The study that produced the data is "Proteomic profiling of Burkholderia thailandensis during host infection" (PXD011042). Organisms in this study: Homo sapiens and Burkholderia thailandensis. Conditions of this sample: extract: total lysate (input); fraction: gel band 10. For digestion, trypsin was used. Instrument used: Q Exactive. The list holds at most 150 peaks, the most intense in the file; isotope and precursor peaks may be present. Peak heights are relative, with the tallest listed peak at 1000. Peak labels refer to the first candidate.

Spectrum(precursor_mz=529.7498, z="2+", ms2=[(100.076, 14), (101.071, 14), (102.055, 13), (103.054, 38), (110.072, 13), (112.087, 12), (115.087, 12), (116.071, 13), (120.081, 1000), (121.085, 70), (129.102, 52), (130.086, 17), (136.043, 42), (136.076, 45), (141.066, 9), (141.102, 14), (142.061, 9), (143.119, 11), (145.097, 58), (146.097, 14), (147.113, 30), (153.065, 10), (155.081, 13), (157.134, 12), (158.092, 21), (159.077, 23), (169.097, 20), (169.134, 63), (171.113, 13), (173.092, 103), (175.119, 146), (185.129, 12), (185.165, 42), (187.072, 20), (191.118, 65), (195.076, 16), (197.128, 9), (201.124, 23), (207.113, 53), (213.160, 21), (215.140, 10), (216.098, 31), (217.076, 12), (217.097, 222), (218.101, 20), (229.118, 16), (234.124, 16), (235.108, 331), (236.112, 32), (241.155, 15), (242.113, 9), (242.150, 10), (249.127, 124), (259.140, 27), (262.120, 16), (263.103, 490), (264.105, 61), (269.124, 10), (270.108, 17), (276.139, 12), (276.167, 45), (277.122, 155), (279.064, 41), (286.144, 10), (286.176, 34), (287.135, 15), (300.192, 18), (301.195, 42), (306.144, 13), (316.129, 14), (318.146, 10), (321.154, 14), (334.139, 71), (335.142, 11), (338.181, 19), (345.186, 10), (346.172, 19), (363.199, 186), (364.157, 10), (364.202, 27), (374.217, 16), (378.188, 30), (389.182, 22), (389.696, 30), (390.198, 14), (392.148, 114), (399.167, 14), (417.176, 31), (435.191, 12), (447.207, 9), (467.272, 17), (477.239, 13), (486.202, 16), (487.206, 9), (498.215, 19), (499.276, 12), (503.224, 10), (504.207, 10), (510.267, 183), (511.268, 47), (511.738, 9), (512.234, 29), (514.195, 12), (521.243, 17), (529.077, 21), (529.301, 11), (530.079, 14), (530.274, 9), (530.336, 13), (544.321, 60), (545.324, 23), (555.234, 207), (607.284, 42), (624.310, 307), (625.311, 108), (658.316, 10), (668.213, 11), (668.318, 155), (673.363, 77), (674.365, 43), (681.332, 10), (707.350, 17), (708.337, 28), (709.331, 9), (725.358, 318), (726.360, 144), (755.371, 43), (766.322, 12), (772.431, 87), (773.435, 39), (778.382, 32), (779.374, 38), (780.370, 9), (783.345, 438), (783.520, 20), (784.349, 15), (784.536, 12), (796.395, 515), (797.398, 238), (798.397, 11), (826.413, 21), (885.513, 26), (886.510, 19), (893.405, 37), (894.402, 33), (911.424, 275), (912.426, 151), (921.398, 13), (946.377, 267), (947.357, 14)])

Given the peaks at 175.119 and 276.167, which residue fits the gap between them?
A difference of 101.048 is observed; it matches threonine (T), residue mass 101.048.

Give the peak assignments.
112.087 is Imm-R-NH3 | 120.081 is Imm-F | 121.085 is Imm-F isotope | 145.097 is int AT-CO | 155.081 is int AT-H2O | 158.092 is y1-NH3 | 159.077 is int DA-CO | 173.092 is int AT | 175.119 is y1 | 187.072 is int DA | 216.098 is int TN | 234.124 is int NF-CO | 235.108 is a2 | 236.112 is a2 isotope | 259.140 is y2-NH3 | 262.120 is int NF | 263.103 is b2 | 264.105 is b2 isotope | 269.124 is int ATN-H2O | 276.167 is y2 | 287.135 is int ATN | 306.144 is a3 | 316.129 is b3-H2O | 334.139 is b3 | 335.142 is b3 isotope | 345.186 is y3-H2O | 346.172 is y3-NH3 | 363.199 is y3 | 364.202 is y3 isotope | 389.696 is y7-H2O^2 | 390.198 is y7-H2O^2 isotope | 417.176 is b4-H2O | 435.191 is b4 | 447.207 is y8-H2O^2 | 510.267 is y4 | 511.268 is y4 isotope | 607.284 is y5-NH3 | 624.310 is y5 | 625.311 is y5 isotope | 707.350 is y6-H2O | 708.337 is y6-NH3 | 725.358 is y6 | 726.360 is y6 isotope | 778.382 is y7-H2O | 779.374 is y7-NH3 | 796.395 is y7 | 797.398 is y7 isotope | 798.397 is y7 2nd isotope | 893.405 is y8-H2O | 894.402 is y8-H2O isotope | 911.424 is y8 | 912.426 is y8 isotope

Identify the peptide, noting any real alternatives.
FDATNFSTR - 0.99